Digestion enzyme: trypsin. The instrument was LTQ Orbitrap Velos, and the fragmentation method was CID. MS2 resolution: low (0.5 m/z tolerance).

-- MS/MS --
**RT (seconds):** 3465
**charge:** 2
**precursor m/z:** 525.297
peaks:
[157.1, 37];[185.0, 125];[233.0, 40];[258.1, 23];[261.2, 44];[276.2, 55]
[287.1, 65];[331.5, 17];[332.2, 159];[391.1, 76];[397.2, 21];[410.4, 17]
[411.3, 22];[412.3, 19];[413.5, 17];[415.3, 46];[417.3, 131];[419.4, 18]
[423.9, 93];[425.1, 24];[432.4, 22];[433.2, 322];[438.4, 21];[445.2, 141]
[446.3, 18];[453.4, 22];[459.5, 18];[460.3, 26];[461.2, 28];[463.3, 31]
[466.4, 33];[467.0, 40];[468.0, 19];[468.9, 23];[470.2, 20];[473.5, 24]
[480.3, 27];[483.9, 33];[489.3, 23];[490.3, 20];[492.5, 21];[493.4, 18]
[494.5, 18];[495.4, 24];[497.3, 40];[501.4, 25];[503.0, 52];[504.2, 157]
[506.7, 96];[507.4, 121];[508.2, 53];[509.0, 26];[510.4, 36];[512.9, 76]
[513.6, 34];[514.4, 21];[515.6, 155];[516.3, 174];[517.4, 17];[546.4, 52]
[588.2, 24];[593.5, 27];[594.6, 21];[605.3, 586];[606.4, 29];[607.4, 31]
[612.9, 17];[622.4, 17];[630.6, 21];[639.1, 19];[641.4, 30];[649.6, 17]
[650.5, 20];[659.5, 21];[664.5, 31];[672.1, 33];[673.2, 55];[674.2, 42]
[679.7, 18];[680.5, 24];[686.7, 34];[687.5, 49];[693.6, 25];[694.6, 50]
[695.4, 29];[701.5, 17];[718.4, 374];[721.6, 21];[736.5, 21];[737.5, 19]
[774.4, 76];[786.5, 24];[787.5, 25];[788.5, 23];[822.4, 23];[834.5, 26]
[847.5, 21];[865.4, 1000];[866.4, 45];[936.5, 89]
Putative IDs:
* LAFITIDEK	50%
* IAFITIDEK	50%
Mass alone cannot separate the I and L versions.
Assignments (top candidate): y2 (276.2); y3 (391.1); y4 (504.2); y5 (605.3); y6 (718.4); y7 (865.4); y7++ (433.2); y8 (936.5); b2 (185.0); b3 (332.2); b4 (445.2); b5 (546.4); b7 (774.4); y2-H2O (258.1); y7-H2O (847.5); b6-H2O (641.4); a2 (157.1); a4 (417.3); precursor-H2O++ (516.3); b4 13C (446.3); y5 13C (606.4); y7 13C (866.4)